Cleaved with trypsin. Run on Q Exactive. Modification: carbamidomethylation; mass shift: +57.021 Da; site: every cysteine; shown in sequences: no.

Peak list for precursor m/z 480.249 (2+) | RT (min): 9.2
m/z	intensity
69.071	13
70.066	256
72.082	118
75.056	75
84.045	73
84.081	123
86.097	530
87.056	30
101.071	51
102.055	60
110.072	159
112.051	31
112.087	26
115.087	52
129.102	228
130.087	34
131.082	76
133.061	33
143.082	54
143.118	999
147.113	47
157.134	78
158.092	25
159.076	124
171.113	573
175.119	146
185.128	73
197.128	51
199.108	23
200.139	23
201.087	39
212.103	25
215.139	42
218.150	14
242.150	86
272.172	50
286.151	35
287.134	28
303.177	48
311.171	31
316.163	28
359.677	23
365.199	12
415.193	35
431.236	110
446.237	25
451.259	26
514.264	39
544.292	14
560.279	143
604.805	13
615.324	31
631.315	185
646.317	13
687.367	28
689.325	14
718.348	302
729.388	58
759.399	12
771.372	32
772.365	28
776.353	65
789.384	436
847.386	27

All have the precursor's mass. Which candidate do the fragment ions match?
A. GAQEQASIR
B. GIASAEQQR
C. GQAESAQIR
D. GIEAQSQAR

GIASAEQQR (B). How many b and y ions match? 1 for A, 11 for B, 1 for C and 3 for D.

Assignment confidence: almost certain, 99%
Fragment ions: y1 +R at 175.12; y2 +Q at 303.18; y3 +Q at 431.24; y4 +E at 560.28; y5 +A at 631.32; y5^2+ at 316.16; y6 +S at 718.35; y6^2+ at 359.68; y7 +A at 789.38; b2 +GI at 171.11; b3 +A at 242.15; y1-17 at 158.09; y2-17 at 286.15; y7-18 at 771.37; y7-17 at 772.37; b4-18 at 311.17; a2 at 143.12; internal-AS-28 at 131.08; internal-IA-28 at 157.13; internal-AS at 159.08; internal-IA at 185.13; internal-AE at 201.09; imm. E-18 at 84.05; imm. L/I at 86.10; imm. Q at 101.07; imm. E at 102.06; imm. R-17 at 112.09